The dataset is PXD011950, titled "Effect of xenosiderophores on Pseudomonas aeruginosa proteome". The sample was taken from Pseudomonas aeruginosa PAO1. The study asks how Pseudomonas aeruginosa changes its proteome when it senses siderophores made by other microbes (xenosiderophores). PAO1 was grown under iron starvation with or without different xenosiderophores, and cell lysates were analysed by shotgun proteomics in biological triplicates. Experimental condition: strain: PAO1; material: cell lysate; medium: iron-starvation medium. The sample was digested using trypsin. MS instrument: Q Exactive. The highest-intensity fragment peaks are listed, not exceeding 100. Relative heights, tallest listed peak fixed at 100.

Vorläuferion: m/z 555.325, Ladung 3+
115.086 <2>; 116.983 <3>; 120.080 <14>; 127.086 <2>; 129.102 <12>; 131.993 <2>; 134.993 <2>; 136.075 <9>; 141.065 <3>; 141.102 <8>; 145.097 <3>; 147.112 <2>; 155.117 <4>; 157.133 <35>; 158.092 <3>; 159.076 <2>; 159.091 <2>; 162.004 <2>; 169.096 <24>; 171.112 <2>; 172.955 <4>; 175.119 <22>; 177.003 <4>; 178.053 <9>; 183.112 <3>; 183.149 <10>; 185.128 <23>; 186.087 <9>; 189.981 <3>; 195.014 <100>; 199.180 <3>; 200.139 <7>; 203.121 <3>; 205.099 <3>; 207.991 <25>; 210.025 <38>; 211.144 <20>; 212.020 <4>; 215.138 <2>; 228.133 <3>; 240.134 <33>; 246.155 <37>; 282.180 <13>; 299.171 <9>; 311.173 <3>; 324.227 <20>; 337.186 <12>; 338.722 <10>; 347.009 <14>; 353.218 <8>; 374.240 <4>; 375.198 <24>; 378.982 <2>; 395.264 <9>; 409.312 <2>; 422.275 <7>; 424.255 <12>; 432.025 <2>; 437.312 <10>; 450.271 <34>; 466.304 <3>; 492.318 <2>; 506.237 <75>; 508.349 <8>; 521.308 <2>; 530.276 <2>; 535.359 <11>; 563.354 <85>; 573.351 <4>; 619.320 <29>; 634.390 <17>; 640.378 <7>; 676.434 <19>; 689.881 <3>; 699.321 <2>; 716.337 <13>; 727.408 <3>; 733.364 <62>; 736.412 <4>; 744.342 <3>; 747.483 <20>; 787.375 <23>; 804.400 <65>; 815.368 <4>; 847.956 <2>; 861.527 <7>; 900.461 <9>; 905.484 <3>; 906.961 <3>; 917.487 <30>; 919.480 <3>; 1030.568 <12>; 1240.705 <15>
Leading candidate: LAPAAPLLLANLMEAR
Estimated confidence: secure
Molecular formula: C75H130N20O20S
Calculated mass: 1662.9491 Da
Explained intensity: 67%
Cleavages seen: 14 of 15
Protein: Methyltransferase domain-containing protein (PA2034, Q9I281)
Precursor neutral mass: 1662.953 Da
Peak identities:
141.102: int. AP-CO
157.133: a2
158.092: y1-NH3
169.096: int. AP
175.119: y1
183.149: int. PL-CO
185.128: b2
186.087: int. AN
200.139: int. NL-CO
211.144: int. PL
228.133: int. NL
240.134: int. APA
246.155: y2
282.180: b3
299.171: int. LAN
311.173: int. APAA
324.227: int. PLL
337.186: int. PAAP
353.218: b4
375.198: y3
395.264: int. APLL
424.255: b5
437.312: int. PLLL
450.271: int. PAAPL
506.237: y4
508.349: int. PLLLA
521.308: b6
563.354: int. PAAPLL
619.320: y5
634.390: b7
716.337: y6-NH3
733.364: y6
787.375: y7-NH3
804.400: y7
900.461: y8-NH3
917.487: y8
1030.568: y9
1240.705: y11